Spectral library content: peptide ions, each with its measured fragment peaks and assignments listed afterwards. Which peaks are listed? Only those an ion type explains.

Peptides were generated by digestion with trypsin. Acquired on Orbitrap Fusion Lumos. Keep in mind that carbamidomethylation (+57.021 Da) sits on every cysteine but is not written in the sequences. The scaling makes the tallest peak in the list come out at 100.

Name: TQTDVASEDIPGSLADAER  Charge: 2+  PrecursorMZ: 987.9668
• 175.117/9 y(1)
• 230.113/15 b(2)
• 375.196/16 y(3)
• 428.176/7 b(4)-H2O
• 446.180/4 b(4)
• 818.397/11 y(8)
• 898.425/7 y(9)-NH3
• 915.445/100 y(9)
• 1028.534/36 y(10)
• 1143.565/12 y(11)
• 1359.645/27 y(13)
• 1430.674/23 y(14)
Chance of being right: 0.99

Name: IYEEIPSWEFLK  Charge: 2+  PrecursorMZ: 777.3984
• 130.084/2 y(1)-NH3
• 136.076/33 Imm-Y
• 147.113/5 y(1)
• 159.091/6 Imm-W
• 185.092/4 PS internal
• 215.139/3 EI-CO internal
• 231.097/3 EE-CO internal
• 241.082/5 EE-H2O internal
• 243.134/4 EI internal
• 246.125/2 SW-CO internal
• 249.160/54 a(2)
• 259.093/16 EE internal
• 260.197/3 y(2)
• 265.119/10 YE-CO internal
• 274.118/3 SW internal
• 277.120/2 EF internal
• 277.155/27 b(2)
• 293.113/21 YE internal
• 316.130/5 WE internal
• 353.161/9 PSW-H2O internal
• 371.174/9 PSW internal
• 378.203/1 a(3)
• 385.151/1 SWE-H2O internal
• 388.191/1 b(3)-H2O
• 403.162/5 SWE internal
• 404.146/2 YEE-H2O internal
• 406.197/15 b(3)
• 407.266/15 y(3)
• 422.156/26 YEE internal
• 453.740/3 y(7)^2
• 463.198/7 WEF internal
• 500.215/29 PSWE internal
• 507.246/7 a(4)
• 518.297/3 y(4)-H2O
• 535.240/13 b(4)
• 536.309/10 y(4)
• 550.231/2 SWEF internal
• 647.283/23 PSWEF internal
• 722.387/11 y(5)
• 760.366/13 PSWEFL internal
• 809.420/10 y(6)
• 888.461/4 y(7)-H2O
• 906.473/100 y(7)
• 1001.541/1 y(8)-H2O
• 1019.556/14 y(8)
• 1130.597/3 y(9)-H2O
• 1131.582/1 y(9)-NH3
• 1148.602/9 y(9)
• 1259.633/5 y(10)-H2O
• 1277.642/18 y(10)
• 1440.706/4 y(11)
Chance of being right: 0.99

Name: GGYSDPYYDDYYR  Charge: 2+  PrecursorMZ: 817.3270
• 175.119/9 y(1)
• 278.114/4 b(3)
• 365.144/3 b(4)
• 394.125/2 YDD internal
• 462.163/2 b(5)-H2O
• 501.246/11 y(3)
• 616.272/8 y(4)
• 731.295/9 y(5)
• 894.361/19 y(6)
• 1154.477/100 y(8)
• 1269.505/6 y(9)
Chance of being right: 0.99

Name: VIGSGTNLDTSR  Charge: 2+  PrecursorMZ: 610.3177
• 175.119/2 y(1)
• 185.164/30 a(2)
• 213.160/8 b(2)
• 270.182/2 b(3)
• 363.199/9 y(3)
• 478.225/6 y(4)
• 495.234/1 y(10)-H2O^2
• 591.309/5 y(5)
• 688.318/1 y(6)-NH3
• 705.351/6 y(6)
• 806.399/4 y(7)
• 845.409/1 y(8)-H2O
• 863.420/14 y(8)
• 932.438/3 y(9)-H2O
• 950.451/8 y(9)
• 989.464/10 y(10)-H2O
• 1007.477/100 y(10)
• 1120.556/4 y(11)
Chance of being right: 0.99